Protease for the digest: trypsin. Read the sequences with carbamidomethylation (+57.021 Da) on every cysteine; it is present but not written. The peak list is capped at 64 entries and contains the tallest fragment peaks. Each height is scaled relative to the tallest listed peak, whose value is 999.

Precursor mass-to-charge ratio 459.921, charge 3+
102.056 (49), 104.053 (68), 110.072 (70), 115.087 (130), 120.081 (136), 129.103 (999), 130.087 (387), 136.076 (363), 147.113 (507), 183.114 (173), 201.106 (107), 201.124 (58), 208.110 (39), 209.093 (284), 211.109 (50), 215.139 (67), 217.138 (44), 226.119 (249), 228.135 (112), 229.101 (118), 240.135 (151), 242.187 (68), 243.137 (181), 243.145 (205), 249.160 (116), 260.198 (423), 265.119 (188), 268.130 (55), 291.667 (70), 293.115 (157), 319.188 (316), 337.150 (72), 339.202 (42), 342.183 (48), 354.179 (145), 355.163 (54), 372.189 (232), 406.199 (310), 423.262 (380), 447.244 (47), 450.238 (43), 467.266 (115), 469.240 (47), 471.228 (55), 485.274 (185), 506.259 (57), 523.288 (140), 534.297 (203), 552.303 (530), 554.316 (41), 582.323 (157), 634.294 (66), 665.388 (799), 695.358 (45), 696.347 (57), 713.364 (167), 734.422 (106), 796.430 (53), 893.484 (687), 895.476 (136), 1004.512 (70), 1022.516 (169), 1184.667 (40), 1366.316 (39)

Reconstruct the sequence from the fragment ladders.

A neutral mass of 1376.741 Da follows from the precursor at m/z 459.921 with charge 3+.

Reading from the C-terminal end, the y series starts at water plus a proton (19.018):
y1 147.113: +128.095 = K
y2 260.198: +113.085 = L/I
y3 423.262: +163.064 = Y
y4 552.303: +129.041 = E
y5 665.388: +113.085 = L/I
y6 796.430: +131.042 = M
y7 893.484: +97.054 = P
y8 1022.516: +129.032 = E
Intact peptide (MH+) less the final y ion: 355.23 = unidentified residues

b series, N-terminal end first, starting from the mass of a proton (1.007):
b2 228.135: +227.128 = a gap that could be A + R, or L/I + N, or Q + V
b4 485.274: +257.139 = a gap that could be E + K, or R + T
b5 582.323: +97.049 = P
b6 713.364: +131.041 = M

The complement of y 1022.516 lies 128.10 from b 228.135: K

These steps get as far as [gap 227.128]KEPMLEYLK, leaving the gaps open. Each L may be isoleucine.

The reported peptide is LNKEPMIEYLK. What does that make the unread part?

Gap 227.128 -> LN (227.127)
Peptide mass: 1376.737 Da (calculated).

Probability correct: 0.99
Explained peaks: Imm-E (102.056), Imm-M (104.053), y1-H2O+ (129.103), y1-NH3+ (130.087), Imm-Y (136.076), y1+ (147.113), internal PM-CO (201.106), b2-NH3+ (211.109), internal IE-CO (215.139), b2+ (228.135), internal PM (229.101), y2-H2O+ (242.187), internal IE (243.137), internal NK (243.145), y2+ (260.198), internal EY-CO (265.119), b5++ (291.667), internal EY (293.115), b3-NH3+ (339.202), internal PMI (342.183), internal NKE-H2O (354.179), internal NKE (372.189), internal IEY (406.199), y3+ (423.262), y7++ (447.244), b4-H2O+ (467.266), internal NKEP (469.240), internal EPMI (471.228), b4+ (485.274), y4-H2O+ (534.297), y4+ (552.303), b5+ (582.323), internal PMIEY (634.294), y5+ (665.388), b6-H2O+ (695.358), b6-NH3+ (696.347), b6+ (713.364), y6+ (796.430), y7+ (893.484), y8-H2O+ (1004.512), y8+ (1022.516)